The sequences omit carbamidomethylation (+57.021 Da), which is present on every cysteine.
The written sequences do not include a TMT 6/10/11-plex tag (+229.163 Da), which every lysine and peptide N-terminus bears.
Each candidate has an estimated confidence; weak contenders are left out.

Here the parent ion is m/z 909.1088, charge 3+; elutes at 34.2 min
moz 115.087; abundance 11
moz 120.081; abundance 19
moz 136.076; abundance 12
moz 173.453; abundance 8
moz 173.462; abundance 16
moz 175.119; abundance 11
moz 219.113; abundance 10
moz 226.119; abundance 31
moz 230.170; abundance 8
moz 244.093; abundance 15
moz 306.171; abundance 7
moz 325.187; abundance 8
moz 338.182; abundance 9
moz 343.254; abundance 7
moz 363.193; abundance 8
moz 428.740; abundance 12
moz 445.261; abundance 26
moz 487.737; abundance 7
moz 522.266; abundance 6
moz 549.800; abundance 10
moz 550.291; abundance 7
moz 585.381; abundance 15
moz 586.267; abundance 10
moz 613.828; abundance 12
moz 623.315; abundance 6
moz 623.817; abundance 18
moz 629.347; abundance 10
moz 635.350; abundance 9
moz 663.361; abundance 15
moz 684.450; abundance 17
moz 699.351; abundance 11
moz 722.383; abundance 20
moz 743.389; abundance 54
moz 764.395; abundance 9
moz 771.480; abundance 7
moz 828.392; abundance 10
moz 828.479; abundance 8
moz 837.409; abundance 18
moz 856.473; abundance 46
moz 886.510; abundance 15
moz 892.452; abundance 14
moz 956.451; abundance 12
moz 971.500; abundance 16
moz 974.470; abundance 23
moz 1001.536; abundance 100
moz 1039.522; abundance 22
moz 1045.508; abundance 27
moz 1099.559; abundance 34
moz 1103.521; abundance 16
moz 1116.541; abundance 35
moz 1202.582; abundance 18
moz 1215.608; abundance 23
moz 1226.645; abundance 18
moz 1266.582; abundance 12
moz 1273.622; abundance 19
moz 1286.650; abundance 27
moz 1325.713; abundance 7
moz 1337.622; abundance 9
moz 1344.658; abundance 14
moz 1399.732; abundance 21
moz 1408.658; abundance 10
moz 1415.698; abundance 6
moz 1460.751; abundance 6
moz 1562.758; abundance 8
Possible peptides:
1. TNPSNIN(+0.98)QFAAAYFQELTM(+15.99)YR, 0.98
PTMs: deamidation on N7 and oxidation on M19 | Molecular formula: C119[13C]4H182N29[15N]O38S | Matched intensity: 44% | Backbone bonds with an ion: 16 of 20 | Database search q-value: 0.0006 | Source protein: Calcium-binding tyrosine phosphorylation-regulated protein (CABYR, O75952) | Taxon: Homo sapiens | Neutral mass: 2724.305 Da | Residues the ladder does not order: T1-N2, P3-S4, F9-A10, T18-M19
Labelled peaks:
120.081: imm F
136.076: imm Y
175.119: y1
230.170: tag ion
338.182: y2
445.261: b2
522.266: y4-CH4SO
586.267: y4
629.347: b4
635.350: y5-CH4SO
699.351: y5
743.389: b5
764.395: y6-CH4SO
828.392: y6
828.479: a6
856.473: b6
892.452: y7-CH4SO
956.451: y7
971.500: b7
1039.522: y8-CH4SO
1099.559: b8
1103.521: y8
1202.582: y9-CH4SO
1266.582: y9
1273.622: y10-CH4SO
1337.622: y10
1344.658: y11-CH4SO
1408.658: y11
1415.698: y12-CH4SO
1562.758: y13-CH4SO

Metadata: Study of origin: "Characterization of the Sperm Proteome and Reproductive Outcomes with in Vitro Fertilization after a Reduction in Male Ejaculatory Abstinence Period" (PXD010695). The sample under study is from Homo sapiens. Conditions of this sample: material: sperm from semen; clinical group: normal. Cleavage enzyme: trypsin. MS2 spectra: HCD, acquired on Orbitrap Fusion.